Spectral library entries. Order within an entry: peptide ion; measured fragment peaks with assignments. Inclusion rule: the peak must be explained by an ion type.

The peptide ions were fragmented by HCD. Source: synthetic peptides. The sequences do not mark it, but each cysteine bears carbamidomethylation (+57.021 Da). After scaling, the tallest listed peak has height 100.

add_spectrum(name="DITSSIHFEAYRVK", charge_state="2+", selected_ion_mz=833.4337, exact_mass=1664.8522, mzs=[110.071,129.102,147.112,201.123,215.138,229.118,312.154,330.168,348.157,402.288,486.222,516.272,525.282,599.299,636.383,668.861,710.849,719.376,765.424,824.421,912.491,1031.552,1049.552,1162.636,1249.674,1336.717,1437.772], intensities=[16,31,12,46,8,26,14,27,8,8,27,29,27,16,22,10,18,40,15,34,69,8,100,15,14,29,19], ion=["H immonium","y1-H2O","y1","a2","int(IT)","b2","b3-H2O","b3","int(FEA)","y3","b5-H2O","y8-H2O++","y8++","b6-H2O","y5","y11++","b12++","y12++","y6","prec-H2O++","y7","y8-H2O","y8","y9","y10","y11","y12"])
Estimated probability: 99%